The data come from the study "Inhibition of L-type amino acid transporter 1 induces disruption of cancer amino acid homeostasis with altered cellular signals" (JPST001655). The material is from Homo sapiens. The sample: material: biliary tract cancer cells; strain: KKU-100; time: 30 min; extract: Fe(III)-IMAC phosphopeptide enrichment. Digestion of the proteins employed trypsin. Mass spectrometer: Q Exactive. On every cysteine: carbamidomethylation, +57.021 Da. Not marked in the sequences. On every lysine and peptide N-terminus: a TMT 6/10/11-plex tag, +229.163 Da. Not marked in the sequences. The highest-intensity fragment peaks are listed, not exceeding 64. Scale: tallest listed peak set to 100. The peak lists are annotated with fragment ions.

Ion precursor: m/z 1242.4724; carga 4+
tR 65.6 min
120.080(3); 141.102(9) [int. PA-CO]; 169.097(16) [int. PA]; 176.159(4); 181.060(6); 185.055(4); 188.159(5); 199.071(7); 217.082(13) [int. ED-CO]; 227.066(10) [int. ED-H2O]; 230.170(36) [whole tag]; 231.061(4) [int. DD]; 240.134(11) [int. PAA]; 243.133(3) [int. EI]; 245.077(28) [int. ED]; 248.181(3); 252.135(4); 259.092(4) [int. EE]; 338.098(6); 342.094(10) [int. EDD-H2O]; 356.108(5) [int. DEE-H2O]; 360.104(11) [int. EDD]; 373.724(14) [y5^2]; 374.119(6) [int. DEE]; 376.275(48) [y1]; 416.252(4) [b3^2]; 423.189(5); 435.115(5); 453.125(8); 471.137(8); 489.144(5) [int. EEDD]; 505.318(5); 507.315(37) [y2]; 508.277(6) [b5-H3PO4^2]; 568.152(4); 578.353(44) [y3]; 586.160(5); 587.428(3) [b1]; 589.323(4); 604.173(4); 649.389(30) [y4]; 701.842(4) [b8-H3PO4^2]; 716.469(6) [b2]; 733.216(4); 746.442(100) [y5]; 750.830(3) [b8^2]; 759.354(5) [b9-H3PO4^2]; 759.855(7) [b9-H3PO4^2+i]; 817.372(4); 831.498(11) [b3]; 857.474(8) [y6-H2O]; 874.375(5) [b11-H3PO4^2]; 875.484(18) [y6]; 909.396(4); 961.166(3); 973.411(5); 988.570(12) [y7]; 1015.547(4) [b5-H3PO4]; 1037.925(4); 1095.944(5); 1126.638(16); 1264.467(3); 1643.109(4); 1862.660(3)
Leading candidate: KEDS[Phospho]DEEEDDDS[Phospho]EEDEEDDEDEDEDEDEIEPAAMK
Est. probability: 90%
Mods: phosphorylation on S4 and phosphorylation on S12 | Calculated mass: 4965.8572 Da | Precursor error: +0.7 ppm | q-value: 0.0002 | Organism: Homo sapiens | Observed mass: 4965.860 Da | Order not fixed by the main ion series: S4-E8, D9-E28